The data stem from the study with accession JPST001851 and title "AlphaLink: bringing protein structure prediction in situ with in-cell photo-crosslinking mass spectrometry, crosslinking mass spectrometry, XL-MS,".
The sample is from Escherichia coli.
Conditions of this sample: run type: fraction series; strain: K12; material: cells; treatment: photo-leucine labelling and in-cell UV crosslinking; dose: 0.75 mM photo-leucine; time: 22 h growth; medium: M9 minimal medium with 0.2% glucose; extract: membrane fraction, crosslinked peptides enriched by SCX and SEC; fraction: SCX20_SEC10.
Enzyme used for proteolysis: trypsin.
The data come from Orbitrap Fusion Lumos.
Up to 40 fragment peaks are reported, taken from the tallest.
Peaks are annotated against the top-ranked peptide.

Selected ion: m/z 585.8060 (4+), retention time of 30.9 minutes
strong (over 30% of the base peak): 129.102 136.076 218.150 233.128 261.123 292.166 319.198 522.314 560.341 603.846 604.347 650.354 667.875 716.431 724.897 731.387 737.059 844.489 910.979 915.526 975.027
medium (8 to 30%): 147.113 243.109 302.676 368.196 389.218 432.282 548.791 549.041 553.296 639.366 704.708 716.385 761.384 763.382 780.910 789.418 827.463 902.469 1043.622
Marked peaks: 147.113 is y1 +K, 218.150 is y2 +A, 319.198 is y3 +T, 432.282 is y4 +L, 560.341 is y5 +Q, 716.431 is y7 +GV, 844.489 is y8 +Q, 915.526 is y9 +A, 1043.622 is y10 +K, 522.314 is y10++, 603.846 is y11++ +Y, 639.366 is y12++ +A, 667.875 is y13++ +G, 724.897 is y14++ +N, 789.418 is y15++ +E, 910.979 is y18++ +GSV, 975.027 is y19++ +K, 650.354 is y19+++, 704.708 is y20+++ +Y, 737.059 is y21+++ +P, 763.382 is b7, 129.102 is y1-H2O, 827.463 is y8-NH3, 716.385 is y14-NH3++, 780.910 is y15-NH3++, 902.469 is y18-NH3++, 233.128 is internal PY-CO, 243.109 is internal NGA, 261.123 is internal PY, 292.166 is internal YK, 389.218 is internal PYK, 136.076 is imm. Y, 604.347 is y11++ 13C
Best candidate: MPYKGSVENGAYKAQGVQLTAK
Confidence: 0.99
PTMs: none; Molecular formula: C103H166N28O32S; Error: +0.2 ppm; Share of listed intensity explained: 88%; Bond coverage: 18 of 21; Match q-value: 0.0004; Species: Escherichia coli